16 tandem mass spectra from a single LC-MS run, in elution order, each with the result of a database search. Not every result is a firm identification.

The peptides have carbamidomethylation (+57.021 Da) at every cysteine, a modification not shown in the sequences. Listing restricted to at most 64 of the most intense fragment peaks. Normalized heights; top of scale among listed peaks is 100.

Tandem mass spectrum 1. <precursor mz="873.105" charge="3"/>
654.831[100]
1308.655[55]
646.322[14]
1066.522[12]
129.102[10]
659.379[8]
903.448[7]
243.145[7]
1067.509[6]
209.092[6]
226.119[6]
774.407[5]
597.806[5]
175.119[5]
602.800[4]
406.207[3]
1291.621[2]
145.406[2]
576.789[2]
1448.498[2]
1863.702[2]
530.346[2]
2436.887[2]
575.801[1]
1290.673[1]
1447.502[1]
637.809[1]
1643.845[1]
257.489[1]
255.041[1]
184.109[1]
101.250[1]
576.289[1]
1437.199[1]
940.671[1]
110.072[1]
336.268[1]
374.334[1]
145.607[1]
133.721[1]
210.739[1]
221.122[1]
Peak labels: -
Best match: unassigned

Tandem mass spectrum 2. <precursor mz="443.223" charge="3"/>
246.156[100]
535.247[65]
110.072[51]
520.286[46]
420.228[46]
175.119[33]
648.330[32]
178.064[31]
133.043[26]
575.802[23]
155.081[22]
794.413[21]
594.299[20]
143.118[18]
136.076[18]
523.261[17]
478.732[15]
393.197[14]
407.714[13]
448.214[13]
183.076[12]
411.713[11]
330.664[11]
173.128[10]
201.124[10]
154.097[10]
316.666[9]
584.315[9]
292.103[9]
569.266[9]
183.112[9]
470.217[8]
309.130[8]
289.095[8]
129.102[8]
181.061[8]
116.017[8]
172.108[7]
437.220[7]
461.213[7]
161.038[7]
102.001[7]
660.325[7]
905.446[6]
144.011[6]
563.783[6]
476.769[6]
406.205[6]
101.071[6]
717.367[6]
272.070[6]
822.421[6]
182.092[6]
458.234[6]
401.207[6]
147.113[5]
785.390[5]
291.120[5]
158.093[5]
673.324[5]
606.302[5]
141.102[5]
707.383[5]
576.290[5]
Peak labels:
imm Q: 101.07
a1: 133.04
y1-17: 158.09
y1: 175.12
y2: 246.16
b2-17: 272.07
b2: 289.10
y7-17^2: 411.71
y7^2: 420.23
p-18^3: 437.22
y4: 458.23
y8^2: 476.77
y9^2: 520.29
y10-17^2: 575.80
y10^2: 584.32
internal PQRPN[Deamidated]: 594.30
y7-17: 822.42
Best match: CQSLPQRPN[Deamidated]AR (prob. 99%)

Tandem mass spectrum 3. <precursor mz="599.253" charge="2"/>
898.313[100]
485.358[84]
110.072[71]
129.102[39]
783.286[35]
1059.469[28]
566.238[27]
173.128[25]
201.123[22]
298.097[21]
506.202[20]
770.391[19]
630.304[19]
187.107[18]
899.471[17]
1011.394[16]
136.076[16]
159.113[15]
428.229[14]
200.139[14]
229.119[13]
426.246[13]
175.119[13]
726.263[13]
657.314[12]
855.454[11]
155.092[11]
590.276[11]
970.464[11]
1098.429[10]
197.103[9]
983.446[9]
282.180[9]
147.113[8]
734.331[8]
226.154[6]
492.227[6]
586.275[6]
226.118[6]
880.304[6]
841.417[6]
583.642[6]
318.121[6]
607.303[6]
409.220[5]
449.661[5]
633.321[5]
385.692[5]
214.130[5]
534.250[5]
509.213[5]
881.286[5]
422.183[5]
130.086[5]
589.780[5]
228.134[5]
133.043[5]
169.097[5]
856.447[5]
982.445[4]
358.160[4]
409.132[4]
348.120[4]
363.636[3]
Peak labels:
imm C(cam): 133.04
a2: 159.11
b2-18: 169.10
y1: 175.12
b2: 187.11
b3-18: 282.18
y2-17: 318.12
y6^2: 363.64
y3: 422.18
y8^2: 449.66
y9^2: 506.20
y4: 509.21
y5: 566.24
y6: 726.26
y7: 783.29
y8-18: 880.30
y8-17: 881.29
y8: 898.31
y9: 1011.39
y10: 1098.43
Best match: VSIN[Deamidated]GCGSSCR (prob. 99%)

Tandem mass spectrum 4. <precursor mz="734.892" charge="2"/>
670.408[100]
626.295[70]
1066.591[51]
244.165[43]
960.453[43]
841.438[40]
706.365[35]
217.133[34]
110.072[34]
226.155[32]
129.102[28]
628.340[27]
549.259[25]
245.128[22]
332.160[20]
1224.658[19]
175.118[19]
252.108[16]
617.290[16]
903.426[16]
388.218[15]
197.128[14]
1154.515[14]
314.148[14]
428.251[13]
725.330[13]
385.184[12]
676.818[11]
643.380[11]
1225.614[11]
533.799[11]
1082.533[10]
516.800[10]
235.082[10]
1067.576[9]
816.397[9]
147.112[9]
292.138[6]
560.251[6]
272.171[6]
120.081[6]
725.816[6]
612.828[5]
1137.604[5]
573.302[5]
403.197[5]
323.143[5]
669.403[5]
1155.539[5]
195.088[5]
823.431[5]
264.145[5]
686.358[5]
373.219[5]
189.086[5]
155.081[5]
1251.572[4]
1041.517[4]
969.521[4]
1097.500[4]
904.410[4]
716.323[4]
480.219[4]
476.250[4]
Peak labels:
imm F: 120.08
y1-18: 129.10
y1: 147.11
a2: 217.13
y2-18: 226.16
y2: 244.17
b2: 245.13
b3-18: 314.15
b3: 332.16
b4-18: 385.18
b4: 403.20
y4: 428.25
y10^2: 533.80
y12^2: 612.83
b6: 628.34
y13^2: 686.36
y8-18: 823.43
y8: 841.44
y9: 969.52
b10: 1041.52
y10: 1066.59
y11: 1137.60
y12: 1224.66
b12: 1225.61
Best match: PFSAPKPQTSPSPK (prob. 99%)

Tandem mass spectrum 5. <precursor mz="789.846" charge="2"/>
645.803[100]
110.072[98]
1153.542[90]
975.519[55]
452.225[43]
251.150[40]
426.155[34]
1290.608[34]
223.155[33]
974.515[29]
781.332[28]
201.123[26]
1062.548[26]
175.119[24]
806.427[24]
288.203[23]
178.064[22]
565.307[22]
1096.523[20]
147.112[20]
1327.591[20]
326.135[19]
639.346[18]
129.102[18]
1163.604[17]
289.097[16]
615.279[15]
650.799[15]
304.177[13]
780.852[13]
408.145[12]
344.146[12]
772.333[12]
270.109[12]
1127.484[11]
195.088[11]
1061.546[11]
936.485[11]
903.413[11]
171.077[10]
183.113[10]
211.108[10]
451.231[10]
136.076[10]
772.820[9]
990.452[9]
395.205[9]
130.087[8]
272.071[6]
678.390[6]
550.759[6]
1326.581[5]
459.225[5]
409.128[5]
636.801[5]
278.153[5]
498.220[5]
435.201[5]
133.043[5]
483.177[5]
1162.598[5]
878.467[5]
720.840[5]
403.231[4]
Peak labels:
imm H: 110.07
a1: 133.04
imm Y: 136.08
y1: 175.12
b2-17: 272.07
b2: 289.10
y3: 395.21
b3-18: 408.15
b3-17: 409.13
b3: 426.16
y4-17: 435.20
y4: 452.23
b4: 483.18
y5: 565.31
Best match: CQHGCQNQLGGYR via the M+1 peak (prob. 90%)

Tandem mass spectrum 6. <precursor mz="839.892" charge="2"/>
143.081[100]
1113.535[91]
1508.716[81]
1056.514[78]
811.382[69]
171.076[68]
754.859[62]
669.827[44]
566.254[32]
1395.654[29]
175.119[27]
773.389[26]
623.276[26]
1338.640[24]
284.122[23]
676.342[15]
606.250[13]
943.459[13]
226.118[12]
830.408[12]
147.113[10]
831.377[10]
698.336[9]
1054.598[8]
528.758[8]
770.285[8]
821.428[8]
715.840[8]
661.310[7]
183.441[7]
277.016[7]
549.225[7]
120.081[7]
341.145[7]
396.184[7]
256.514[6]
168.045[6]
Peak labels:
imm F: 120.08
a2: 143.08
b2: 171.08
y1: 175.12
internal PQ: 226.12
b3: 284.12
b4: 341.15
internal P[Oxidation]GPQ: 396.18
y10^2: 528.76
b6-17: 549.23
b6: 566.25
b7-17: 606.25
b7: 623.28
y13-17^2: 661.31
y13^2: 669.83
y6: 676.34
y14^2: 698.34
y15^2: 754.86
y7: 773.39
y16^2: 811.38
y8: 830.41
p-17^2: 831.38
y9: 943.46
y10: 1056.51
y11: 1113.54
y13: 1338.64
y14: 1395.65
y15: 1508.72
Best match: GP[Oxidation]P[Oxidation]GPQGP[Oxidation]P[Oxidation]GPP[Oxidation]GPSFR (prob. 70%) / something unlisted (prob. 30%)

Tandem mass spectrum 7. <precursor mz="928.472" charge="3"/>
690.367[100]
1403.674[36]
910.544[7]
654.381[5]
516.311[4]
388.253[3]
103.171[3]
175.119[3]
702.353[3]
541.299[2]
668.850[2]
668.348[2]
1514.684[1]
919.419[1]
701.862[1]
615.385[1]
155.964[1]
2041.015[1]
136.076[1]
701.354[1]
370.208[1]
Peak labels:
y1: 175.12
b5: 668.35
b11^2: 690.37
y10^2: 702.35
y10: 1403.67
Best match: LRPWDFQSHLVFCRFDKFLDR via the M+1 peak (prob. 60%) / something unlisted (prob. 40%)

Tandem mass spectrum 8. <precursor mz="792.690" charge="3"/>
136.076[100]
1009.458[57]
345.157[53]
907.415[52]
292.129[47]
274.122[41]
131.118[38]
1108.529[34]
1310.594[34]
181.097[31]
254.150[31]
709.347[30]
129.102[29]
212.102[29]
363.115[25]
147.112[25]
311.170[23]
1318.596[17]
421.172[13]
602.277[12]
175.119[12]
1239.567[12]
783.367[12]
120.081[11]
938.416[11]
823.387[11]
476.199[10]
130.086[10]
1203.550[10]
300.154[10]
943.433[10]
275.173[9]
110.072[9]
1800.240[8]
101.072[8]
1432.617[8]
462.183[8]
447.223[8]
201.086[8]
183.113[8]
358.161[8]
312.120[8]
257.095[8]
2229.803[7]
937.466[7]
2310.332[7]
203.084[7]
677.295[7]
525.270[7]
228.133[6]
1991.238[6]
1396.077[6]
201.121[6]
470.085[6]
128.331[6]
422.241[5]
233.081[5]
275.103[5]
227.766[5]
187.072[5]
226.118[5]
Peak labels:
imm Q: 101.07
imm H: 110.07
imm F: 120.08
y1-18: 129.10
y1-17: 130.09
imm Y: 136.08
y1: 147.11
y2-17: 201.12
b2-18: 274.12
b2-17: 275.10
y3: 275.17
b2: 292.13
internal PNV: 311.17
b3: 421.17
y4: 422.24
y12^2: 602.28
b15^2: 783.37
y18^2: 907.42
y12: 1203.55
y13: 1318.60
y14: 1432.62
Best match: YQEAAPNVANN[Deamidated]TGPHAASCFGAK (prob. 80%) / YQEAAPNVAN[Deamidated]NTGPHAASCFGAK (prob. 5%) / something unlisted (prob. 15%)
Localization is not certain.

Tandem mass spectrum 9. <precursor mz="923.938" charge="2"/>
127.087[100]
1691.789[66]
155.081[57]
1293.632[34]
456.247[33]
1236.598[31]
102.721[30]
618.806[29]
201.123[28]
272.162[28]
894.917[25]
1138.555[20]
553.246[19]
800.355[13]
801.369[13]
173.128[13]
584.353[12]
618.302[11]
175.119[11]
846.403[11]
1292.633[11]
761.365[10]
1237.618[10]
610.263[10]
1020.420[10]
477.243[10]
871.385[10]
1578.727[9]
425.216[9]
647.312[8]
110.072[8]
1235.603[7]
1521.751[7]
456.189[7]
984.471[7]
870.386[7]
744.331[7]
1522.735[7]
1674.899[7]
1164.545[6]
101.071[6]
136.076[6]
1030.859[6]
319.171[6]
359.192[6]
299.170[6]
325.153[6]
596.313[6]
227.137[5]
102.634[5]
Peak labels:
imm H: 110.07
imm Y: 136.08
y1: 175.12
b5: 553.25
y11^2: 618.81
y12^2: 647.31
y11: 1236.60
y12: 1293.63
Best match: VCGVHGTSYGKGSYFAR via the M+1 peak (prob. 40%) / something unlisted (prob. 60%)

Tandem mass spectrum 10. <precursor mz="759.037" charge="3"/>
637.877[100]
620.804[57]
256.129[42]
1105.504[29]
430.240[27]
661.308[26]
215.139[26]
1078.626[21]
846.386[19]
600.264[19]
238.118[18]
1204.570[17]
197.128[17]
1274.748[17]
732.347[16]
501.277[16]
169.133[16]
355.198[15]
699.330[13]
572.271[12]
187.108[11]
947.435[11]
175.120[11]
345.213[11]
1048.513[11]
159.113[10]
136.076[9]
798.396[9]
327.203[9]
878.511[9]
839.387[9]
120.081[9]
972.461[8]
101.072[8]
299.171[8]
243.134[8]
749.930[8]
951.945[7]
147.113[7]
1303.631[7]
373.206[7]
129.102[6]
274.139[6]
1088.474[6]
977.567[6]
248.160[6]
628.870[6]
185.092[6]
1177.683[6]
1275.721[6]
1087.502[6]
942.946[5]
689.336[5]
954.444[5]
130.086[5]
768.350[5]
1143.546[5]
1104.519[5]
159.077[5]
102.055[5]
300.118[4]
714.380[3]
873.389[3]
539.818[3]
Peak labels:
a2: 159.11
y1: 175.12
b2: 187.11
b3-18: 256.13
b3: 274.14
a4: 345.21
b4-18: 355.20
b4: 373.21
y4: 430.24
y5: 501.28
internal PSNSN[Deamidated]V: 600.26
y6: 661.31
y7: 732.35
y8: 846.39
b9: 873.39
y19-18^2: 942.95
y9: 947.44
y19^2: 951.95
b10-18: 954.44
b10: 972.46
y11-18: 1087.50
y11-17: 1088.47
y11: 1105.50
y12: 1204.57
y13: 1303.63
Best match: VSSVPSNSN[Deamidated]VVVGTTNACAPSAR (prob. 55%) / VSSVPSN[Deamidated]SNVVVGTTNACAPSAR (prob. 40%)
Localization is not certain.

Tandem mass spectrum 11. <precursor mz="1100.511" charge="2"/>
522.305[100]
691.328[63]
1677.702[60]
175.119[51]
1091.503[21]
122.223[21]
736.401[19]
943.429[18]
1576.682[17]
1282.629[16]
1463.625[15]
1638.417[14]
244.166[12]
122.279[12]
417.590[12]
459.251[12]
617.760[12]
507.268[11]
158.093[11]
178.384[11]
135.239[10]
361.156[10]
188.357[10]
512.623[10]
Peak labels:
y1-17: 158.09
y1: 175.12
y4: 522.31
y11^2: 691.33
y6: 736.40
p-17^2: 1091.50
b12: 1463.63
Best match: INNYTPDMNREDVDYAIR via the M+1 peak (prob. 60%) / something unlisted (prob. 40%)

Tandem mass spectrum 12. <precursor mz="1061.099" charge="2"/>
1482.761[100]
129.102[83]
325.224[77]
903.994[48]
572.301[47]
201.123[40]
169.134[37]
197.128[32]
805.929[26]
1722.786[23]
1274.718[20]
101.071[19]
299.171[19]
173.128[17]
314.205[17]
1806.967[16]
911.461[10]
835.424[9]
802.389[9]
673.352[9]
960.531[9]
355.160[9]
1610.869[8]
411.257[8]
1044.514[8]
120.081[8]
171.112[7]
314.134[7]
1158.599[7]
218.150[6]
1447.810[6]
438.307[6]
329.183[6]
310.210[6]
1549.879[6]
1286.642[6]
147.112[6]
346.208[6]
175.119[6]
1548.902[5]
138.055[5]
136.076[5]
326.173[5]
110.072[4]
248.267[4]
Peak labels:
imm Q: 101.07
y1-18: 129.10
y1: 147.11
internal PV-28: 169.13
a2: 173.13
internal PV: 197.13
b2: 201.12
y2: 218.15
internal LPV: 310.21
b3: 314.21
internal PVK: 325.22
y3-17: 329.18
y3: 346.21
internal PEQ: 355.16
b4: 411.26
internal LPVK: 438.31
y5: 572.30
y6: 673.35
y7: 802.39
y14^2: 805.93
y16^2: 903.99
y17^2: 960.53
y9: 1044.51
y11: 1286.64
y13: 1482.76
b14: 1548.90
y14: 1610.87
y16: 1806.97
Best match: SLLPVKPVEIEIETPEQAK via the M+1 peak (prob. 99%)

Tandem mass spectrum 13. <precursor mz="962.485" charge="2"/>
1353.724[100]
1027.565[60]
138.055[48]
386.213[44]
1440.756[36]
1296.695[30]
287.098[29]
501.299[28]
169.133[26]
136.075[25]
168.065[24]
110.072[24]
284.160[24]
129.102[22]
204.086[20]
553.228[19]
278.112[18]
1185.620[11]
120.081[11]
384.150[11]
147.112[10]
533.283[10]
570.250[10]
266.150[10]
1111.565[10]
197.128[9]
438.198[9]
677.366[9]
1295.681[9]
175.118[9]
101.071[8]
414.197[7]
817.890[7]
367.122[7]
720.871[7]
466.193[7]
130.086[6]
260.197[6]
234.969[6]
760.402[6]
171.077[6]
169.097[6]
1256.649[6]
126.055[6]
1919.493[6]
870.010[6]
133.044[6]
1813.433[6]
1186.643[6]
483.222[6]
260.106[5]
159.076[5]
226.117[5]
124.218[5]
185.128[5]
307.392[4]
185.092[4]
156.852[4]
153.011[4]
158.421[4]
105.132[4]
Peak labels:
imm Q: 101.07
imm F: 120.08
internal GT: 159.08
internal PA: 169.10
internal PV-28: 169.13
y1: 175.12
internal SP: 185.09
internal PV: 197.13
internal PAG: 226.12
internal PVS-18: 266.15
internal PVS: 284.16
b3: 287.10
b4-17: 367.12
b4: 384.15
y4: 386.21
b5-17: 466.19
b5: 483.22
y5: 533.28
b6-17: 553.23
b6: 570.25
y14^2: 677.37
y7: 760.40
y10: 1027.57
y14: 1353.72
y15: 1440.76
Best match: DGNPVSPAGTPGLQVFPGGR via the M+1 peak (prob. 99%)

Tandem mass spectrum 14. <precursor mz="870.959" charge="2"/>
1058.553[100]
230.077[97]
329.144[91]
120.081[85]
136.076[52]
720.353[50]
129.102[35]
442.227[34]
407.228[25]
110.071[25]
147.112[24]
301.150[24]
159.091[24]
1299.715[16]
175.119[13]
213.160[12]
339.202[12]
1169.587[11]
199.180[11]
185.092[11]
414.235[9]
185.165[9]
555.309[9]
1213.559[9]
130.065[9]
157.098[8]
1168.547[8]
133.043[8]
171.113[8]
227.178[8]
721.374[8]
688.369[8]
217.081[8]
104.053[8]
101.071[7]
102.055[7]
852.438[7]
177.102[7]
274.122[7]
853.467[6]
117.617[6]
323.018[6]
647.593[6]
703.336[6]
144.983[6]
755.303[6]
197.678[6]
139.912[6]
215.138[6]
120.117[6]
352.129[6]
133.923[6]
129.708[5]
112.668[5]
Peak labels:
imm Q: 101.07
y1-18: 129.10
imm Y: 136.08
y1: 147.11
internal VI-28: 185.17
internal VI: 213.16
internal DT: 217.08
b2: 230.08
a3: 301.15
b3: 329.14
internal LQP: 339.20
y3: 407.23
a4: 414.24
b4: 442.23
b5: 555.31
y6-17: 703.34
y6: 720.35
y9: 1058.55
y10-17: 1169.59
Best match: N[Deamidated]NVILQPLQPDTPYK (prob. 70%) / NN[Deamidated]VILQPLQPDTPYK (prob. 25%)
Localization is not certain.

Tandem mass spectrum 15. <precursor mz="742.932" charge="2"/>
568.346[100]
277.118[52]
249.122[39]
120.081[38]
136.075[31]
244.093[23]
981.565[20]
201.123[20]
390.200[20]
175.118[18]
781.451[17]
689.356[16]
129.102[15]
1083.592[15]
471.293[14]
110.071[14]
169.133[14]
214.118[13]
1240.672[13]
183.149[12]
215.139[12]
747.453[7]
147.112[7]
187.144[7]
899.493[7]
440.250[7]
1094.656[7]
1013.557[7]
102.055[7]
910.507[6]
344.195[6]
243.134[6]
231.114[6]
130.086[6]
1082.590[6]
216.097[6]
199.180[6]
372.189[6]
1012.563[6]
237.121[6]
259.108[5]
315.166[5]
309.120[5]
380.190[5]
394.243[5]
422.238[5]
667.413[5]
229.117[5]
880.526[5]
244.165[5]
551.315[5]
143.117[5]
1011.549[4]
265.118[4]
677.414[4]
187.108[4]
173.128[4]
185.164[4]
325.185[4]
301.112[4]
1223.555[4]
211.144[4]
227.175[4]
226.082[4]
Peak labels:
a1: 102.06
imm F: 120.08
y1-18: 129.10
y1-17: 130.09
y1: 147.11
internal TV-28: 173.13
internal LT-28: 187.14
internal IL-28: 199.18
internal TV: 201.12
internal VN: 214.12
internal LT: 215.14
internal IL: 227.18
a2: 249.12
b2-18: 259.11
b2: 277.12
internal TVN: 315.17
internal PNI: 325.19
b3-18: 372.19
b3: 390.20
internal PPNI: 422.24
y4: 471.29
y5-17: 551.32
y5: 568.35
y6: 667.41
y7: 781.45
y8: 880.53
b8-17: 899.49
y9: 981.57
b9: 1013.56
y10: 1094.66
Best match: EFILTVNVPPNIK via the M+1 peak (prob. 99%)

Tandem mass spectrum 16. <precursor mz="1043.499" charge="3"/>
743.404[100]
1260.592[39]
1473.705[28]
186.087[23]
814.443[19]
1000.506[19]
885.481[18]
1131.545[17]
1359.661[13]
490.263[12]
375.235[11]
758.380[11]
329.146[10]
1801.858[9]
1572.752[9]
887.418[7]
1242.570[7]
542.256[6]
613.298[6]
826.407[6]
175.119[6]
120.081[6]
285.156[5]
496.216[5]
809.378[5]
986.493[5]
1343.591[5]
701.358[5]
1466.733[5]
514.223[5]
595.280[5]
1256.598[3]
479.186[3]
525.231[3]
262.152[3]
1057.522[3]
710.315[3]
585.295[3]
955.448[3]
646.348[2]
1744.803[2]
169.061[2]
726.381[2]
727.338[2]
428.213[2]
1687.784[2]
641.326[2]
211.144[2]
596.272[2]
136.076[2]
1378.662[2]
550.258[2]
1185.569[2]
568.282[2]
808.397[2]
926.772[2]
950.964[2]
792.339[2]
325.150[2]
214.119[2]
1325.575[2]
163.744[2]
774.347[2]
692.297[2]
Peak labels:
imm F: 120.08
imm Y: 136.08
b2-17: 169.06
y1: 175.12
b2: 186.09
y2: 262.15
y3: 375.24
y4: 490.26
internal VFDY: 525.23
y10^2: 595.28
y17-17^2: 950.96
y11: 1260.59
y12: 1359.66
Best match: ANPVFDYQLYFQEPGVAEAELEQN[Deamidated]LSR (prob. 55%) / something unlisted (prob. 45%)

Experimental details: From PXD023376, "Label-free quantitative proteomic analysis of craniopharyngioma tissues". The sample was obtained from Homo sapiens. The sample: material: tumor tissue; clinical group: adamantinomatous craniopharyngioma. The peptides result from digestion with trypsin. Fragment spectra were generated by HCD and measured on Q Exactive Plus.